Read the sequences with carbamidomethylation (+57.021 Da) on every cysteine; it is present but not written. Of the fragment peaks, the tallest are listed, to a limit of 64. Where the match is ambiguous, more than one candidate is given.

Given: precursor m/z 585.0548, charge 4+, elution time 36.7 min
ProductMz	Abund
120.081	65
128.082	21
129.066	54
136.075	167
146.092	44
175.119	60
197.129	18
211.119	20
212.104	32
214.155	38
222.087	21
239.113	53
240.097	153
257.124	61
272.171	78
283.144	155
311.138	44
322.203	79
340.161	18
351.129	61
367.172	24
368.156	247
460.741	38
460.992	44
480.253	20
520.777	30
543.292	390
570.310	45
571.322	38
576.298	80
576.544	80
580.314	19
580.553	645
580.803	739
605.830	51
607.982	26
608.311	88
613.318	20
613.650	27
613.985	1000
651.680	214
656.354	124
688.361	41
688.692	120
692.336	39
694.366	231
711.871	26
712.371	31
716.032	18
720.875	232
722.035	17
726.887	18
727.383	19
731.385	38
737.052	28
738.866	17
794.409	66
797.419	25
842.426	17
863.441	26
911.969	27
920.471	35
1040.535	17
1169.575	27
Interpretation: QQQLPDGTGRDLNAAEALQRR [0.90]
Modifications: none
Formula: C95H161N35O34
Monoisotopic mass: 2336.1945 Da
Matched intensity: 66%
Bonds covered: 8 of 20
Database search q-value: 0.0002
Neutral mass: 2336.190 Da
Ion assignments: 175.119 y_1+; 239.113 b_2-H2O+; 240.097 b_2-NH3+; 257.124 b_2+; 322.203 y_5++; 367.172 b_3-H2O+; 368.156 b_3-NH3+; 480.253 b_4-H2O+; 543.292 y_15+++; 571.322 y_10++; 580.553 precursor-H2O++++; 580.803 precursor-NH3++++; 613.985 y_17+++; 651.680 y_18+++; 692.336 b_6-H2O+; 694.366 y_19+++; 726.887 y_13-NH3++; 727.383 y_13-NH3++ M+1; 737.052 y_20+++; 738.866 b_14-H2O++; 863.441 y_16-NH3++; 911.969 y_17-NH3++; 920.471 y_17++

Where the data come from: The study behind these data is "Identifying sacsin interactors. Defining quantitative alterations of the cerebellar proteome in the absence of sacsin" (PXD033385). Species in the dataset: Homo sapiens and Mus musculus. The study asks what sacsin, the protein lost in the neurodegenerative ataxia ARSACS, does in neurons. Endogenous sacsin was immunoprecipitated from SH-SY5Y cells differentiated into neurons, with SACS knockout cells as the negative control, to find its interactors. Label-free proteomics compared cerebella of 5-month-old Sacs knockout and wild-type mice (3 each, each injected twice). Conditions of this sample: strain: C57BL/6; material: cerebellum; genotype: wild type; extract: whole tissue lysate (8 M urea); method: Orbitrap Exploris 480. Digestion enzyme: trypsin. How were the ions fragmented? By HCD.